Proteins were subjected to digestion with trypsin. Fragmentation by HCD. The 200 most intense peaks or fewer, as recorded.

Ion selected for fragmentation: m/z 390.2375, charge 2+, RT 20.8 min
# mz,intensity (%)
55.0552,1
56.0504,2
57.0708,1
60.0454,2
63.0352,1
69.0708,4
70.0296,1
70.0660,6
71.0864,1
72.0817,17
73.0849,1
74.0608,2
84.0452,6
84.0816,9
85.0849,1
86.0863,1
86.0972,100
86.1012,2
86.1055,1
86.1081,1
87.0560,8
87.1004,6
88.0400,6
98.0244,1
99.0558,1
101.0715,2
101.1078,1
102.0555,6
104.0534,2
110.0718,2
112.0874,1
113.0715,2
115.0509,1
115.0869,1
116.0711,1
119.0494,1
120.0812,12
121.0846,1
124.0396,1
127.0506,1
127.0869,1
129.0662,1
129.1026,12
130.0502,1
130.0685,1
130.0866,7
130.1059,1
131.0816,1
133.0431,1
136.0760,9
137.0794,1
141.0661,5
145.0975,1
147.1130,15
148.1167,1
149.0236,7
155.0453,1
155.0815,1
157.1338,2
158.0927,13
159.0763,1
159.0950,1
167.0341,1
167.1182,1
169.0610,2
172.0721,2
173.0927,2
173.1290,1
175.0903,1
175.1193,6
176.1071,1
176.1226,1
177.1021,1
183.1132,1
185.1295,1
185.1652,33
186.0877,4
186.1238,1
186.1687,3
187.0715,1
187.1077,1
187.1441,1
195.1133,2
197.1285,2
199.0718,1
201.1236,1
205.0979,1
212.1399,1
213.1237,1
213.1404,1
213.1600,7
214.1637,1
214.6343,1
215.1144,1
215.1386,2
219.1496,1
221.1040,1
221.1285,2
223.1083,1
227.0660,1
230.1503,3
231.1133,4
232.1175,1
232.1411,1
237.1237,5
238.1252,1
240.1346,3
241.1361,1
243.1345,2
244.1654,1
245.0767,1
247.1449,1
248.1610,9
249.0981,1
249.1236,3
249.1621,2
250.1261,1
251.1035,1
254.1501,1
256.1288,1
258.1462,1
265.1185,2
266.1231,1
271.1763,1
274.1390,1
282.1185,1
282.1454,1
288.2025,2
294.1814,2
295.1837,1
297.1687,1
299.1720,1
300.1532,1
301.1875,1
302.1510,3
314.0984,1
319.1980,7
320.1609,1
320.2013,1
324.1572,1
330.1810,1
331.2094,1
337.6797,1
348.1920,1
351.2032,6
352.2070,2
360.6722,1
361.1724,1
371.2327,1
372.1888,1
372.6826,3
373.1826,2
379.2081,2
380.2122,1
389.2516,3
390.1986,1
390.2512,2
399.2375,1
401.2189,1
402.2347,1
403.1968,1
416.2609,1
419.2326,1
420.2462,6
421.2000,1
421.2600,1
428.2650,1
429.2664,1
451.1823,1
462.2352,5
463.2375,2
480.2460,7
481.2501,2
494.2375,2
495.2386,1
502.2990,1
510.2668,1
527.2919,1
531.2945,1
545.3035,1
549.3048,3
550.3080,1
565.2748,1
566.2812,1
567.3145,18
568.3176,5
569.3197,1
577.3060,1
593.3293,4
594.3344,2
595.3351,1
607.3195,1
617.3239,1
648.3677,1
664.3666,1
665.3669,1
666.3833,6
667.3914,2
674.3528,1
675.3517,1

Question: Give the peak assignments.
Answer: 72.0817 -> immonium V | 73.0849 -> immonium V 13C | 74.0608 -> immonium T | 84.0816 -> immonium K-NH3 | 85.0849 -> immonium K-NH3 13C | 86.0972 -> immonium L/I | 101.1078 -> immonium K | 120.0812 -> immonium F | 121.0846 -> immonium F 13C | 129.1026 -> y1-H2O | 130.0866 -> y1-NH3 | 145.0975 -> internal TA-CO | 147.1130 -> y1 | 148.1167 -> y1 13C | 155.0815 -> internal TA-H2O | 173.0927 -> internal TA | 185.1652 -> a2 | 186.1687 -> a2 13C | 213.1600 -> b2 | 214.1637 -> b2 13C | 219.1496 -> internal VF-CO | 221.1285 -> internal FT-CO | 230.1503 -> y2-H2O | 231.1133 -> internal FT-H2O | 232.1175 -> internal FT-H2O 13C | 247.1449 -> internal VF | 248.1610 -> y2 | 249.1236 -> internal FT | 249.1621 -> y2 13C | 250.1261 -> internal FT 13C | 256.1288 -> internal TAT-H2O | 274.1390 -> internal TAT | 301.1875 -> y3-H2O | 302.1510 -> internal FTA-H2O | 319.1980 -> y3 | 320.1609 -> internal FTA | 320.2013 -> y3 13C | 330.1810 -> internal VFT-H2O | 348.1920 -> internal VFT | 402.2347 -> y4-H2O | 419.2326 -> internal VFTA | 420.2462 -> y4 | 549.3048 -> y5-H2O | 550.3080 -> y5-H2O 13C | 567.3145 -> y5 | 568.3176 -> y5 13C | 569.3197 -> y5 13C2 | 648.3677 -> y6-H2O | 666.3833 -> y6 | 667.3914 -> y6 13C

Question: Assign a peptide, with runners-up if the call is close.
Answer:
#1 IVFTATK, probability 99%
Likely interfering peptide: NAIEGFK, 2+, precursor 389.71. Ions: 186.0877 -> b2 | 294.1814 -> y2 | 299.1720 -> b3 | 351.2032 -> y3 | 480.2460 -> y4 | 593.3293 -> y5 | 664.3666 -> y6